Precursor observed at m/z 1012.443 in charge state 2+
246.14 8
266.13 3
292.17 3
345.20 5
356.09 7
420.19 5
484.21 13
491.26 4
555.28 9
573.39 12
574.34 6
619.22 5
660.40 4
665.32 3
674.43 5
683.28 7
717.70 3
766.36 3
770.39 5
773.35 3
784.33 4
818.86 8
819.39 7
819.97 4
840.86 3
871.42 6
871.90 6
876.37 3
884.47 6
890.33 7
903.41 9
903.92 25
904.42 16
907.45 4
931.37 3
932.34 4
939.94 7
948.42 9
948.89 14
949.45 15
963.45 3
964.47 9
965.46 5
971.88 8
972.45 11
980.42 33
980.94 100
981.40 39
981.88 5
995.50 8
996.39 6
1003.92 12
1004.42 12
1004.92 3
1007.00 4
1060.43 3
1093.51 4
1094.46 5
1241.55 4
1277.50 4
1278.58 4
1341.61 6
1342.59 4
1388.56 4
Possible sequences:
1. AM[Oxidation]HQAQTM[Oxidation]EGC[Carbamidomethyl]SSPMVVK [99%]
Elemental formula: C80H134N24O29S4 | Share of listed intensity explained: 26% | Backbone bonds with an ion: 13 of 17 | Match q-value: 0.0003 | Protein: CUGBP Elav-like family member 1 (CELF1, Q92879) | Residues the ladder does not order: A1-H3, P14-M15, V17-K18
Labelled peaks:
484.21,b_4
573.39,y_5
1004.42,parent-NH3^2
903.41,a_8 or y_16^2
964.47,y_9
555.28,b_5
246.14,y_2
683.28,b_6
356.09,b_3
1341.61,y_12
574.34,y_5 M+1
345.20,y_3
965.46,y_9 M+1
1277.50,b_11
660.40,y_6
1278.58,b_11 M+1
1342.59,y_12 M+1
784.33,b_7
1093.51,y_10
907.45,y_8
1060.43,b_9
931.37,b_8
766.36,b_7-H2O
665.32,b_6-H2O

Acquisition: Species: Homo sapiens. Digestion was done with trypsin. How were the spectra acquired? On Orbitrap Fusion Lumos, using HCD. Fragments were measured at unit resolution, so match them within 0.5 m/z.